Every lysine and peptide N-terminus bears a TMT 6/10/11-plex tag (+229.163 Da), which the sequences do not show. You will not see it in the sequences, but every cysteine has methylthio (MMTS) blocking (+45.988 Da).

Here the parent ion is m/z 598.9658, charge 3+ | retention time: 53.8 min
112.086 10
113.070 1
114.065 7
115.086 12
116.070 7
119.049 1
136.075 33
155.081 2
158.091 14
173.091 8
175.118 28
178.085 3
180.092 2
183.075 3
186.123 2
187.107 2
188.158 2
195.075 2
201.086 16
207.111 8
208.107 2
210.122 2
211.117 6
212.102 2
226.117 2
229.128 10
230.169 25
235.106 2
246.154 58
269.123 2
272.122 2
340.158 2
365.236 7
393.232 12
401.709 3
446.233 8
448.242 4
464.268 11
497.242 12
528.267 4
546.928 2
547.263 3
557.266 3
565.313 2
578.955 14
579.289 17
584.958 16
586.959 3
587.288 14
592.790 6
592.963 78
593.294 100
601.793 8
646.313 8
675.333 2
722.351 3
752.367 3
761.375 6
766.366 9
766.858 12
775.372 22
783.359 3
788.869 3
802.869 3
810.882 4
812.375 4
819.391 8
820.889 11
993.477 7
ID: YAEERDRAEAEAR (0.99)
PTMs: only the fixed ones
Theoretical neutral mass: 1793.8859 Da
Precursor error: -5.8 ppm
Intensity explained: 74%
Bond coverage: 9 of 12
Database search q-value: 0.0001
Order taken from the database: R5-D6, A8-E9, A10-E11
Identified fragments: 175.118 is y1, 246.154 is y2, 446.233 is y4, 646.313 is y6, 401.709 is y7^2+, 601.793 is y10^2+, 393.232 is b1, 464.268 is b2, 722.351 is b4, 993.477 is b6, 497.242 is b6^2+, 675.333 is b9^2+, 775.372 is b11^2+, 810.882 is b12^2+, 158.091 is y1-NH3, 229.128 is y2-NH3, 557.266 is y5-H2O, 528.267 is y9-H2O^2+, 592.790 is y10-H2O^2+, 766.366 is b11-H2O^2+, 766.858 is b11-NH3^2+, 365.236 is a1, 565.313 is a3, 592.963 is precursor-H2O^3+, 593.294 is precursor-NH3^3+, 173.091 is int. AE-CO, 183.075 is int. AE-H2O, 201.086 is int. AE, 272.122 is int. AEA, 112.086 is R-NH3 immonium, 136.075 is Y immonium, 230.169 is whole tag

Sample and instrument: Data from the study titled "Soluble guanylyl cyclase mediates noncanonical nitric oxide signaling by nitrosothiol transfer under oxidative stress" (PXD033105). Organisms in this study: Mus musculus and Rattus norvegicus. Peptides were produced with trypsin as the protease. What were the spectra measured on? Q Exactive HF.